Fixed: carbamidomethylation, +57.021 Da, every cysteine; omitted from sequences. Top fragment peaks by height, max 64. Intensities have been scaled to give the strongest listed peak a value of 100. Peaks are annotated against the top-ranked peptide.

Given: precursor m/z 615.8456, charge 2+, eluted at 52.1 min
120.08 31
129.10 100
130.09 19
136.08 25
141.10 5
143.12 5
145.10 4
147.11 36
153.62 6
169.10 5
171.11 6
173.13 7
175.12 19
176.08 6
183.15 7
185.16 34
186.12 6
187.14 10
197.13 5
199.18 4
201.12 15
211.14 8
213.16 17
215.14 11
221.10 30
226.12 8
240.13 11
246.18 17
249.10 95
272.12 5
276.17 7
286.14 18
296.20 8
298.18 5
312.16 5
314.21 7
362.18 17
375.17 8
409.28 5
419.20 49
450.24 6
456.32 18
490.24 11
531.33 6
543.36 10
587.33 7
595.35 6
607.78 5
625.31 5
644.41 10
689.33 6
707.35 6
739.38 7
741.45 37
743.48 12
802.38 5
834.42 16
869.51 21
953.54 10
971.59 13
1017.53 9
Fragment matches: 147.11 y_1 | 246.18 y_2 | 456.32 y_4 | 543.36 y_5 | 741.45 y_7 | 869.51 y_9 | 249.10 b_2 | 362.18 b_3 | 419.20 b_4 | 490.24 b_5 | 129.10 y_1-18 | 130.09 y_1-17 | 221.10 a_2 | 141.10 int(AP-28) | 143.12 int(IG-28) | 169.10 int(AP) | 171.11 int(IG) | 183.15 int(PI-28) | 185.16 int(IV-28) | 211.14 int(PI) | 213.16 int(IV) | 226.12 int(GAP) | 286.14 int(PTS) | 298.18 int(SPI)
Top hit: [Gln->pyro-Glu]-QHIGAPTSPIVK, 99%
Modifications: cyclisation to pyroglutamate on the N-terminus; Chemical formula: C56H91N15O16; Theoretical neutral mass: 1229.6768 Da; Precursor mass error: -0.1 ppm; Share of listed intensity explained: 63%; Observed mass: 1229.677 Da; Residues the ladder does not order: Q1-H2, P6-T7, P9-I10

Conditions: A chain-elongating enrichment culture dominated by Clostridium kluyveri was grown in batch bioreactors with ethanol as the only substrate (or with added acetate or butyrate) to test whether the catabolic stoichiometry shifts, for example to direct ethanol-to-hexanoate conversion. Whole-cell shotgun proteomics compared biomass from the inoculum with samples taken at the start of later metabolic phases of the ethanol-only batch, each injected in technical replicate. Sample details: organism: Clostridium kluyveri-dominated enrichment culture; material: cell pellet; medium: mineral medium. Protease for the digest: trypsin. Instrument and fragmentation method: Q Exactive, HCD.